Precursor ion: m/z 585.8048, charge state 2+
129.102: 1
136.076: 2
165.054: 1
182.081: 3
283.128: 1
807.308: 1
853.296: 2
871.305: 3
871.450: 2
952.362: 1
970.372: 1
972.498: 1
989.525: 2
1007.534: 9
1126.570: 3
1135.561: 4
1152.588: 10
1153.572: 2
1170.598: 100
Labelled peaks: 182.081 -> y1, 283.128 -> y2, 989.525 -> b8, 871.450 -> b7-NH3, 972.498 -> b8-NH3, 1170.598 -> precursor, 136.076 -> imm. Y
Putative peptide: QQRRTFATY
Confidence in the match: 0.90
Alternatives: none
PTMs: none | Chemical formula: C51H79N17O15 | Monoisotopic mass: 1169.5942 Da | Precursor error: +0.8 ppm | Observed mass: 1169.595 Da

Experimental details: Conditions of this sample: organism: Homo sapiens infected with Mycobacterium bovis BCG; strain: THP-1; material: macrophage-like cells (PMA-differentiated); treatment: infection with BCG-GFP; extract: HLA class I-bound peptides (W6/32 immunoprecipitation); fraction: pooled even HPLC fractions. The peptides were analyzed without enzymatic digestion. For these measurements the instrument was Orbitrap Fusion Lumos.